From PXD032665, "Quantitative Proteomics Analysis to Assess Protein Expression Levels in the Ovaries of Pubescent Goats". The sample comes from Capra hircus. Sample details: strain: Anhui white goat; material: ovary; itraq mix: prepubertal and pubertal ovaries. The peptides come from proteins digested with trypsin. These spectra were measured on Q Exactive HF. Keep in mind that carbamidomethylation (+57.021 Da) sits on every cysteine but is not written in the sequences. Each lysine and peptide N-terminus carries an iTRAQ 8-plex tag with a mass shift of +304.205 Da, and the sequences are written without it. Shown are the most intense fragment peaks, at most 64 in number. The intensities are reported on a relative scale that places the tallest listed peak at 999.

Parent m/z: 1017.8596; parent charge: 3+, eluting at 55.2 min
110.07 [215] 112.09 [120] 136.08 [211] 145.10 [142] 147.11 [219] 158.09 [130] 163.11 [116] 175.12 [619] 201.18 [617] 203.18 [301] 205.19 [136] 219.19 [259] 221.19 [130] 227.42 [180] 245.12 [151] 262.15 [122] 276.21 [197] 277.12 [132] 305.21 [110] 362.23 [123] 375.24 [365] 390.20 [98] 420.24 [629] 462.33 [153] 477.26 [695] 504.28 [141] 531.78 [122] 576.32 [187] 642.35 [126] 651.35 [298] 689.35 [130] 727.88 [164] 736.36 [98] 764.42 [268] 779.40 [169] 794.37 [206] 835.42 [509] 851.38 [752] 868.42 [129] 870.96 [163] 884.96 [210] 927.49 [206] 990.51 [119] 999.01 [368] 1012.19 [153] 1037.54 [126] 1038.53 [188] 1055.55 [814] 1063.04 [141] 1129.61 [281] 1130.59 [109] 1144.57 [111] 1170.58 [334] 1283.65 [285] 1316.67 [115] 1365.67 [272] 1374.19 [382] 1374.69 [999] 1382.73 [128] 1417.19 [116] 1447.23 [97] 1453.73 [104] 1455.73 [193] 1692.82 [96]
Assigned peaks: no ion series assigned
Possible identities: none found
Measured neutral mass: 3050.557 Da